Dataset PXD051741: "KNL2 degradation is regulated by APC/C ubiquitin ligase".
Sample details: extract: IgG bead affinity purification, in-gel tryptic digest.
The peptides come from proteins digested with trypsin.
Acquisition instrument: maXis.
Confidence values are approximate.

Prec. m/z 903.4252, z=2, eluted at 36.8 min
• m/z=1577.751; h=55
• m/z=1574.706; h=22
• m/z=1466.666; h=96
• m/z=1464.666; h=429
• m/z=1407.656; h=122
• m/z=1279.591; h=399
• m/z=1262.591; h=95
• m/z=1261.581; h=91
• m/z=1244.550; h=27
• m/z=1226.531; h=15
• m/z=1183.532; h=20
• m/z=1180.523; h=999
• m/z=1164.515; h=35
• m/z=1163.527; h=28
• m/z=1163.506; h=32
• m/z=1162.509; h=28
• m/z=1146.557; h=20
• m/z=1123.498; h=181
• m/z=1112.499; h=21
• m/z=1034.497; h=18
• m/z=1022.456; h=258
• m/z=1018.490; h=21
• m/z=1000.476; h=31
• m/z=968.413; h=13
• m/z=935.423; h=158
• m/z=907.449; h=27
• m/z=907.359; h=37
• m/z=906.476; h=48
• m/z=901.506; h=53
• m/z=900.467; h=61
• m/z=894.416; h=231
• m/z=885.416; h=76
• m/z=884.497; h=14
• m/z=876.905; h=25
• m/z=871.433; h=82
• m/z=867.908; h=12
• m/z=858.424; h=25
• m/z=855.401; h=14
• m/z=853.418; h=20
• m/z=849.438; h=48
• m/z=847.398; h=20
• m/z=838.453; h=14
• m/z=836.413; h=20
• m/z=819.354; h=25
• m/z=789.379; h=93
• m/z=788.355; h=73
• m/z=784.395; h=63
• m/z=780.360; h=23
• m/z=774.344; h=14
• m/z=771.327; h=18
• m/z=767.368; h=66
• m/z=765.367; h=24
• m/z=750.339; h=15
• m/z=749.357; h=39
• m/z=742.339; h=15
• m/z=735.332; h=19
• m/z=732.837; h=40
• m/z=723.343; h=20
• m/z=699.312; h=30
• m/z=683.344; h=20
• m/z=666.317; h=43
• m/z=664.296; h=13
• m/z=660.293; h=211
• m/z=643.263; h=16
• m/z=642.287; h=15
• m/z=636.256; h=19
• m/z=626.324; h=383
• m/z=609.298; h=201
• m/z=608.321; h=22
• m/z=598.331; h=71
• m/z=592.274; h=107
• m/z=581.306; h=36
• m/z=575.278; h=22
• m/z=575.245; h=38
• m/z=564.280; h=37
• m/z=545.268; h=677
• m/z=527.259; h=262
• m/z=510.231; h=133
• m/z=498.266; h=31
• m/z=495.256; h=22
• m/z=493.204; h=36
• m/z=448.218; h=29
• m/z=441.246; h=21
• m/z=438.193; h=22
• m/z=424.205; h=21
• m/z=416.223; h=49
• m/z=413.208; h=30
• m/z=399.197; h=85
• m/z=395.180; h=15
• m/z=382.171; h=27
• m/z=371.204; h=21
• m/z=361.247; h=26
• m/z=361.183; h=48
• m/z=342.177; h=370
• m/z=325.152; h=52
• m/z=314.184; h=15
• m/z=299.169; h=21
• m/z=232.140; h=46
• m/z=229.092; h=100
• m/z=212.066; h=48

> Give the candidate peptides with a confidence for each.
NNLGQVGTSFQDPSEGR (very high, 99%)

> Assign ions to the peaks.
212.066 [b(2)-17], 229.092 [b(2)], 232.140 [y(2)], 299.169 [LGQ internal], 314.184 [a(3)], 325.152 [b(3)-17], 342.177 [b(3)], 361.183 [y(3)], 371.204 [a(4)], 382.171 [b(4)-17], 399.197 [b(4)], 448.218 [y(4)], 510.231 [b(5)-17], 527.259 [b(5)], 545.268 [y(5)], 598.331 [a(6)], 608.321 [b(6)-18], 609.298 [b(6)-17], 626.324 [b(6)], 642.287 [y(6)-18], 643.263 [y(6)-17], 660.293 [y(6)], 666.317 [b(7)-17], 683.344 [b(7)], 732.837 [y(14)(2+)], 767.368 [b(8)-17], 771.327 [y(7)-17], 784.395 [b(8)], 788.355 [y(7)], 789.379 [y(15)(2+)], 853.418 [b(9)-18], 871.433 [b(9)], 894.416 [precursor-18(2+)], 935.423 [y(8)], 1000.476 [b(10)-18], 1018.490 [b(10)], 1022.456 [y(9)], 1123.498 [y(10)], 1146.557 [b(11)], 1162.509 [y(11)-18], 1163.506 [y(11)-17], 1164.515 [y(11)-17 isotope], 1180.523 [y(11)], 1244.550 [b(12)-17], 1261.581 [b(12)], 1262.591 [b(12) isotope], 1279.591 [y(12)], 1407.656 [y(13)], 1464.666 [y(14)], 1574.706 [b(15)], 1577.751 [y(15)]

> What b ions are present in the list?
b2, b3, b4, b5, b6, b7, b8, b9, b10, b11, b12 and b15.

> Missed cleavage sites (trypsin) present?
None present.

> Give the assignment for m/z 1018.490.
The ion b(10) gives the peak at m/z 1018.490; it corresponds to the first 10 residues (NNLGQVGTSF), charge 1+.